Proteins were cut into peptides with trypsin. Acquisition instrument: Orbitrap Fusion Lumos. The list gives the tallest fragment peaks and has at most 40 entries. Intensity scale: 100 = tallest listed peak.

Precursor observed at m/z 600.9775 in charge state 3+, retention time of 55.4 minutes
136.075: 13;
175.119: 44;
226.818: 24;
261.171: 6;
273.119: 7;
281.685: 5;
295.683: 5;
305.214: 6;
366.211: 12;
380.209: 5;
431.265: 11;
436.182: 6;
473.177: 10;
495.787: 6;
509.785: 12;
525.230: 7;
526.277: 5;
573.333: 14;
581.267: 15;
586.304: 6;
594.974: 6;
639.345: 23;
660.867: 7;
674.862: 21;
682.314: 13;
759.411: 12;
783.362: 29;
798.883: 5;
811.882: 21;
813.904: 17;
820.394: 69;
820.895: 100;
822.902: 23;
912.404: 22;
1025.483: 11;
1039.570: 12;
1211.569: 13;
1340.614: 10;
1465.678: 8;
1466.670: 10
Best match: (tmtpro)-REWLETTGAYDR
Confidence: 0.99
Also possible: none found
Calculated mass: 1799.9127 Da
Explained intensity: 47%
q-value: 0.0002
Precursor neutral mass: 1799.911 Da
Residues the ladder does not order: Y10-D11
Fragment matches: {"175.12": "y1", "783.36": "y7", "639.35": "b8^2", "912.40": "y8", "674.86": "b9^2", "813.90": "b11^2", "581.27": "y5", "573.33": "b2-17", "682.31": "y6", "1211.57": "y10", "136.08": "Imm-Y", "509.79": "b5^2", "759.41": "b3-17", "1025.48": "y9", "1340.61": "y11", "273.12": "y2-17", "436.18": "y3-17", "305.21": "tag ion", "594.97": "prec-18^3", "295.68": "b2^2", "380.21": "b3-17^2"}